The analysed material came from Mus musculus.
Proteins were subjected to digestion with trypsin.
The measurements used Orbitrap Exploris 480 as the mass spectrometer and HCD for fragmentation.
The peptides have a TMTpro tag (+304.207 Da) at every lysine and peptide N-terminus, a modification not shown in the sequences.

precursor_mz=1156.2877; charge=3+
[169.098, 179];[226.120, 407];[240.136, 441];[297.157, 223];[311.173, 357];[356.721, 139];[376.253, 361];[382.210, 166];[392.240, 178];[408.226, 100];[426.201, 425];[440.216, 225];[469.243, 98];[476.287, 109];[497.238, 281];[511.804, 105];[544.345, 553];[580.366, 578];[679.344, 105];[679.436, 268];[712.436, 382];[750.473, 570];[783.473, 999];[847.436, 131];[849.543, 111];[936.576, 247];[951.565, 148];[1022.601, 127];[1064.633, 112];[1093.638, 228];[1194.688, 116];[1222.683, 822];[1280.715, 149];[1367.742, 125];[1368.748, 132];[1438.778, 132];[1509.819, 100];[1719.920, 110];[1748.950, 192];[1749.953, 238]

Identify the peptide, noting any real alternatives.
#1 APAPAAPAAAEPQAEAPAAAASSEQSVAVKE (99%)

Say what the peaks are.
PA internal 169.098, PQ internal 226.120, APA internal 240.136, PQA internal 297.157, APAA internal 311.173, b1 376.253, PAAAA internal 382.210, PAPAA internal 408.226, AEPQ internal 426.201, PAAAE internal 440.216, PAAAAS internal 469.243, PQAEA internal 497.238, b3 544.345, y2 580.366, y3 679.436, b5 712.436, y4 750.473, b6 783.473, y5 849.543, y6 936.576, b8 951.565, b9 1022.601, y7 1064.633, b10 1093.638, a11 1194.688, b11 1222.683, y9 1280.715, y10 1367.742, y10 M+1 1368.748, y11 1438.778, y12 1509.819, y15 1748.950, y15 M+1 1749.953

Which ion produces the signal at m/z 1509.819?
The ion observed at m/z 1509.819 is y12. It represents the last 12 residues (AASSEQSVAVKE), charge 1+.

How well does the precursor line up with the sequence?
Calc. m/z 1156.2818, error +5.1 ppm.